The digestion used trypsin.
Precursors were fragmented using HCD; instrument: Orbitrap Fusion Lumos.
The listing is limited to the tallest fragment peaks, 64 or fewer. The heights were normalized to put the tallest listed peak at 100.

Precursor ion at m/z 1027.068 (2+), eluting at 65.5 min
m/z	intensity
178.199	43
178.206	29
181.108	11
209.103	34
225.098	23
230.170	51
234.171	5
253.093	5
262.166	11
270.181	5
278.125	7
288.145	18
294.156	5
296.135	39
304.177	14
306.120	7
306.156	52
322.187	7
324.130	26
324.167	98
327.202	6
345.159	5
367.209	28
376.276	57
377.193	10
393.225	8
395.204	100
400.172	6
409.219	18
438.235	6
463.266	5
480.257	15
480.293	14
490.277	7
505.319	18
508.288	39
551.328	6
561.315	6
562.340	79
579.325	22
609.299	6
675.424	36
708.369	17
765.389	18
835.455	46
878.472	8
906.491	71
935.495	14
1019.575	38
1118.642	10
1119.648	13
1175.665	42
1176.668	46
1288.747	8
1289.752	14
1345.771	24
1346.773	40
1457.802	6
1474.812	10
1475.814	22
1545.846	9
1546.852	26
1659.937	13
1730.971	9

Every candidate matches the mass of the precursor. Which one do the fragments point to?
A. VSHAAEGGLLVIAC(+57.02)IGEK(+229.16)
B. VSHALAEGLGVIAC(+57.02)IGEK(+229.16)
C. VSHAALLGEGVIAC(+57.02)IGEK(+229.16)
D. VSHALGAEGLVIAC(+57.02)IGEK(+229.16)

The answer is B. The b and y ions that match come to 11 for A, 21 for B, 15 for C and 15 for D.

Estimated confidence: 99%
Ions assigned: int(HA-CO) at 181.108, int(HA) at 209.103, int(SH) at 225.098, intact tag at 230.170, int(LGV) at 270.181, int(SHA-H2O) at 278.125, int(SHA) at 296.135, b(3)-H2O at 306.156, int(HAL) at 322.187, b(3) at 324.167, int(GLGV) at 327.202, int(IAC(+57.02)) at 345.159, a(4) at 367.209, y(1) at 376.276, b(4)-H2O at 377.193, int(HALA) at 393.225, b(4) at 395.204, int(SHAL) at 409.219, a(5) at 480.293, b(5)-H2O at 490.277, y(2) at 505.319, b(5) at 508.288, a(6) at 551.328, b(6)-H2O at 561.315, y(3) at 562.340, b(6) at 579.325, y(4) at 675.424, b(7) at 708.369, b(8) at 765.389, y(5) at 835.455, b(9) at 878.472, y(6) at 906.491, b(10) at 935.495, y(7) at 1019.575, y(8) at 1118.642, y(8) isotope at 1119.648, y(9) at 1175.665, y(9) isotope at 1176.668, y(10) at 1288.747, y(11) at 1345.771, y(12) at 1474.812, y(13) at 1545.846